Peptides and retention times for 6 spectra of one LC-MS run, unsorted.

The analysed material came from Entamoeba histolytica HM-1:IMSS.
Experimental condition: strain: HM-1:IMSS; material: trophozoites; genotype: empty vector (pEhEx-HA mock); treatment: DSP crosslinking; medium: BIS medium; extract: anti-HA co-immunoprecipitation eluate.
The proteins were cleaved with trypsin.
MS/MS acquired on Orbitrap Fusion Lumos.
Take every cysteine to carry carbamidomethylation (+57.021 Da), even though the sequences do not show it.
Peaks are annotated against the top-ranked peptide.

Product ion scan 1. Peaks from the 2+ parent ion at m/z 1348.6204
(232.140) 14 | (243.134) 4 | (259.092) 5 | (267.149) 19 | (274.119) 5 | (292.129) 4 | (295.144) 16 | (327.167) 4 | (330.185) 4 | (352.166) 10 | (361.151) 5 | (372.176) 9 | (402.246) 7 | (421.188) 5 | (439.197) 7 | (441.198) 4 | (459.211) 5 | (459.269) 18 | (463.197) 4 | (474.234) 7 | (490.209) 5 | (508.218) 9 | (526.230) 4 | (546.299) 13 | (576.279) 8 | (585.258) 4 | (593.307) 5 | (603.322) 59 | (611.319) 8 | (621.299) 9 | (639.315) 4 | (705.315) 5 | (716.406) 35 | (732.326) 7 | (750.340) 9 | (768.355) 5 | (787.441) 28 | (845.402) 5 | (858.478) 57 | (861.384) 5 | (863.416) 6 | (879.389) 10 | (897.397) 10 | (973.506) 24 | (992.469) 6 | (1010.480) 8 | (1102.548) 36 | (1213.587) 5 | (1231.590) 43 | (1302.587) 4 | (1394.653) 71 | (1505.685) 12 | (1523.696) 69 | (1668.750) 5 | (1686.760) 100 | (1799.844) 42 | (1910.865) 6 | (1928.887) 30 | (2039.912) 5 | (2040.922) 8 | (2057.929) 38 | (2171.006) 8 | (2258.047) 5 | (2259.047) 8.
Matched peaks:
y2 +GR 232.140
y4 +GL 402.246
y5 +G 459.269
y6 +S 546.299
y7 +G 603.322
y8 +L 716.406
y9 +A 787.441
y10 +A 858.478
y11 +D 973.506
y12 +E 1102.548
y13 +E 1231.590
y14 +Y 1394.653
y15 +E 1523.696
y16 +Y 1686.760
y17 +L 1799.844
y18 +E 1928.887
y19 +E 2057.929
y20 +I 2171.006
y21 +S 2258.047
b2 +FF 295.144
b3 +G 352.166
b4 +S 439.197
b5 +S 526.230
b6 +I 639.315
b7 +E 768.355
b8 +E 897.397
b9 +L 1010.480
b11 +YE 1302.587
y13-H2O 1213.587
y15-H2O 1505.685
y16-H2O 1668.750
y18-H2O 1910.865
y19-H2O 2039.912
b4-H2O 421.188
b5-H2O 508.218
b6-H2O 621.299
b7-H2O 750.340
b8-H2O 879.389
b9-H2O 992.469
a2 267.149
a6 611.319
int IE 243.134
int EE 259.092
int FGS-H2O 274.119
int FGS 292.129
int IEE 372.176
int SIEE 459.211
y19-H2O isotope 2040.922
y21 isotope 2259.047
Best match: FFGSSIEELYEYEEDAALGSGGLGR - high, 99%
Eluted at 87.1 min

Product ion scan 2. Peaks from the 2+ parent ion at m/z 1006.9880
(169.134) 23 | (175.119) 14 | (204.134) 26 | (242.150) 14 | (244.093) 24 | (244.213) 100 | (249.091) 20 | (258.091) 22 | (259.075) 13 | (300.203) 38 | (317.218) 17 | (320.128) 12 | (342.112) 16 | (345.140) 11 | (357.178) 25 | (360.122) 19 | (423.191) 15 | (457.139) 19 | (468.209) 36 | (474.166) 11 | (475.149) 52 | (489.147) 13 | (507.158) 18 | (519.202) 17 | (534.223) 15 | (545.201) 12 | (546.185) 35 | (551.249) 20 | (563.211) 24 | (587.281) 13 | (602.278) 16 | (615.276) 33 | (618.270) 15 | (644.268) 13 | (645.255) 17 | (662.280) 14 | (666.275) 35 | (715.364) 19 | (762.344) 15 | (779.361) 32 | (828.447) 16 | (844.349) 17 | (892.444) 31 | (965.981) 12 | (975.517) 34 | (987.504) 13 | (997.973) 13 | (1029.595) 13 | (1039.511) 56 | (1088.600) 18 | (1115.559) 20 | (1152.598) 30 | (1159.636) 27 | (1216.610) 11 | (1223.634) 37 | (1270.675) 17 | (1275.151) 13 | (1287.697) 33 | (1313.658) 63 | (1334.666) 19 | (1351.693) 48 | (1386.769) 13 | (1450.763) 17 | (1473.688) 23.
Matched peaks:
y3 +M(ox)EK 423.191
y4 +Q 551.249
y5 +D 666.275
y6 +L 779.361
y7 +L 892.444
y8 +F 1039.511
y9 +I 1152.598
y10 +A 1223.634
y11 +Q 1351.693
y12 +V 1450.763
b2 +QD 244.093
b3 +T 345.140
b5 +M(ox)A 563.211
b6 +V 662.280
y4-NH3 534.223
y5-CH4SO 602.278
y6-CH4SO 715.364
y7-CH4SO 828.447
y8-CH4SO 975.517
y9-CH4SO 1088.600
y10-CH4SO 1159.636
y11-CH4SO 1287.697
y11-NH3 1334.666
y12-CH4SO 1386.769
b4-H2O 474.166
b4-NH3 475.149
b5-H2O 545.201
b5-NH3 546.185
b6-H2O 644.268
b6-NH3 645.255
b8-NH3 844.349
b11-H2O 1216.610
prec-H2O++ 997.973
int TM(ox) 249.091
int TM(ox)A 320.128
int LDQ 357.178
Best match: QDTM(ox)AVQAIFLLDQM(ox)EK - high, 99%
Eluted at 74.5 min

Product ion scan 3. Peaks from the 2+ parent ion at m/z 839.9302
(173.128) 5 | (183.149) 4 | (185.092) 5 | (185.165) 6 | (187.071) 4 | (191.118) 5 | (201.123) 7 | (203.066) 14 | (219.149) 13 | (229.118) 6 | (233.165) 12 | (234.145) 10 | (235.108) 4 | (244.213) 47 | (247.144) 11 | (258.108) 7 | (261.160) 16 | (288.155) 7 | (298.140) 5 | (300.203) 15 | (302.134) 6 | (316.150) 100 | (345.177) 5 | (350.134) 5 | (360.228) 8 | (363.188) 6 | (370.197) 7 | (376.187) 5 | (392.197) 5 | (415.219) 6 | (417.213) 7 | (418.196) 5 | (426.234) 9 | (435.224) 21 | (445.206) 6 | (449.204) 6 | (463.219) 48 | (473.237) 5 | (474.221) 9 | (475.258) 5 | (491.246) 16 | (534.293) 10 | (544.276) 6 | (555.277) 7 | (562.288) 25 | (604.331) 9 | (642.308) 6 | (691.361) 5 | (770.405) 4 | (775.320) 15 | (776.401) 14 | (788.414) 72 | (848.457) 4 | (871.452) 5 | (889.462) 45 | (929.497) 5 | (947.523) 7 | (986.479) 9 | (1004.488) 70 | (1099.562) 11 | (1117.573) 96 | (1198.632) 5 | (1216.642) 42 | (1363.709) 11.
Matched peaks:
y2 +SK 234.145
y3 +E 363.188
y4 +Q 491.246
y5 +L 604.331
y6 +S 691.361
y7 +P 788.414
y8 +T 889.462
y9 +D 1004.488
y10 +I 1117.573
y11 +V 1216.642
y12 +F 1363.709
b2 +SD 203.066
b3 +L 316.150
b4 +F 463.219
b5 +V 562.288
y3-H2O 345.177
y4-H2O 473.237
y4-NH3 474.221
y7-H2O 770.405
y8-H2O 871.452
y9-H2O 986.479
y10-H2O 1099.562
y11-H2O 1198.632
b3-H2O 298.140
b4-H2O 445.206
b5-H2O 544.276
a3 288.155
a4 435.224
a5 534.293
int SL-CO 173.128
int PS 185.092
int SL 201.123
int FV-CO 219.149
int DL 229.118
int LF-CO 233.165
int FV 247.144
int QE 258.108
int LF 261.160
int LFV 360.228
int DLF 376.187
int PSLQ 426.234
int DLFV 475.258
int PSLQE 555.277
int PSLQES 642.308
Best match: SDLFVIDTPSLQESK - high, 99%
Eluted at 71.5 min

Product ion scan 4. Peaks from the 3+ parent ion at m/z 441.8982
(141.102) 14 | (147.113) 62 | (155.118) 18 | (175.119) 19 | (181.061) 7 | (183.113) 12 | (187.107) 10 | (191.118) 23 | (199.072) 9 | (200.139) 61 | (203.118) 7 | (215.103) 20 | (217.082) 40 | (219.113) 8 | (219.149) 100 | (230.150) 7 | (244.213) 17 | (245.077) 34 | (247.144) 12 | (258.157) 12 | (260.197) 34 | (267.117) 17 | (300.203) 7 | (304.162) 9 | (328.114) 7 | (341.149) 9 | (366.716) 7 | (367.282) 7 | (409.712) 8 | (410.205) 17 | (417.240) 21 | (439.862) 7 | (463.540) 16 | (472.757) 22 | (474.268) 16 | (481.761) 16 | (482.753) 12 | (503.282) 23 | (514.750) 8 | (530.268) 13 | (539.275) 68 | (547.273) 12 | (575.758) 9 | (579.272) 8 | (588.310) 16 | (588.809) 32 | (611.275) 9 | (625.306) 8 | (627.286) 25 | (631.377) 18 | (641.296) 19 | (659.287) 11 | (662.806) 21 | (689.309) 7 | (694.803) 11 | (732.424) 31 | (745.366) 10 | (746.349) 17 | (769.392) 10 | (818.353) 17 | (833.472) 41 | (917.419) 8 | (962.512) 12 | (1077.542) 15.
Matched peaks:
y1 +K 147.113
y2 +L 260.197
y4 +NE 503.282
y5 +K 631.377
y6 +T 732.424
y6++ 366.716
y7 +T 833.472
y7++ 417.240
y8 +E 962.512
y8++ 481.761
y9 +D 1077.542
y9++ 539.275
y10++ +V 588.809
b2 +FV 247.144
y8-H2O++ 472.757
y9-H2O++ 530.268
a2 219.149
int VD-CO 187.107
int VD 215.103
int DE-CO 217.082
int TK 230.150
int DE 245.077
Best match: FVDETTKNELK - high, 99%
Eluted at 33.2 min

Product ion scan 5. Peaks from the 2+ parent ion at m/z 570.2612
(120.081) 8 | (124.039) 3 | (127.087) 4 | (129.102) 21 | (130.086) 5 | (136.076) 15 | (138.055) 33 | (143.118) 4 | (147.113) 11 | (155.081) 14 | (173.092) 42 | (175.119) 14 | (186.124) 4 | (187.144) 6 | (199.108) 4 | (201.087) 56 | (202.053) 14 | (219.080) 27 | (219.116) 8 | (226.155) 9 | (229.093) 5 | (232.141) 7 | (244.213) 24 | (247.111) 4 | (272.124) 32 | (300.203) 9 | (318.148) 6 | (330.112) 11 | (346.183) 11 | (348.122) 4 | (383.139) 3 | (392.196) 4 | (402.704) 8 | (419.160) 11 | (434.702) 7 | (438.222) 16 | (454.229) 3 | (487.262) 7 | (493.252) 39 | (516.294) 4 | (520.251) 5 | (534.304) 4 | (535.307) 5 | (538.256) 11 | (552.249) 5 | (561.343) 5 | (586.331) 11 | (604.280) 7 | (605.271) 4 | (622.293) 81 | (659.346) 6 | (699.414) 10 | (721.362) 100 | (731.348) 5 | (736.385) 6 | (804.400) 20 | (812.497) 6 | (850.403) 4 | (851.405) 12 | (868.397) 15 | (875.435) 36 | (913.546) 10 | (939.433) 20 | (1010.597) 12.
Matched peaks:
y1 +R 175.119
y2 +G 232.141
y3 +N 346.183
y4 +F 493.252
y5 +E 622.293
y6 +V 721.362
y7 +M(ox) 868.397
y7++ 434.702
y8 +A 939.433
b2 +AE 201.087
b3 +A 272.124
b4 +M(ox) 419.160
y5-H2O 604.280
y5-NH3 605.271
y7-CH4SO 804.400
y7-CH4SO++ 402.704
y8-CH4SO 875.435
b5-CH4SO 454.229
a2 173.092
int AM(ox) 219.080
int M(ox)V-CO 219.116
int M(ox)V 247.111
int AM(ox)V 318.148
int EAM(ox)-H2O 330.112
int EAM(ox) 348.122
imm(F) 120.081
Best match: AEAM(ox)VEFNGR - high, 99%
Eluted at 37.4 min

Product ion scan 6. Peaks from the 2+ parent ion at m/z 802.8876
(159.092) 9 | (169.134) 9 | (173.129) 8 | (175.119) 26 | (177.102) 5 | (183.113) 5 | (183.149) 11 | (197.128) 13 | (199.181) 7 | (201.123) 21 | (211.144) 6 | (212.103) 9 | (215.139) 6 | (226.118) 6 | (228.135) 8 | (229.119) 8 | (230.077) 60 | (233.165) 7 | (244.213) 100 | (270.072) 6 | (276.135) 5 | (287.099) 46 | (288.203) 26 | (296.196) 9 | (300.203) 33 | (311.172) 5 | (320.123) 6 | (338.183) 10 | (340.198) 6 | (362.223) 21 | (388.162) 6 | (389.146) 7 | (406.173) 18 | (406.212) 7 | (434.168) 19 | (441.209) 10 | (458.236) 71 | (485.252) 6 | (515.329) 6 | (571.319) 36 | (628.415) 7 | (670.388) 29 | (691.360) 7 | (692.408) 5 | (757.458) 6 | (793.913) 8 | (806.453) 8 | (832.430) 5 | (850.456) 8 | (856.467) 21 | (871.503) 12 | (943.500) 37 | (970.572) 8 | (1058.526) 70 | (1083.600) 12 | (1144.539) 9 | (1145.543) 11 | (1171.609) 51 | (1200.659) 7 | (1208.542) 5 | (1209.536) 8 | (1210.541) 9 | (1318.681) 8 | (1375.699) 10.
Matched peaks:
y1 +R 175.119
y4 +PGE 458.236
y5 +L 571.319
y6 +V 670.388
y7 +W 856.467
y8 +S 943.500
y9 +D 1058.526
y10 +I 1171.609
y11 +F 1318.681
y12 +G 1375.699
b2 +ND 230.077
b3 +G 287.099
b4 +F 434.168
y4-NH3 441.209
b3-NH3 270.072
a4 406.173
int LP-CO 183.149
int ID-CO 201.123
int LP 211.144
int ID 229.119
int DGF 320.123
int DSW 389.146
imm(W) 159.092
Best match: NDGFIDSWVLPGER - high, 99%
Eluted at 78.6 min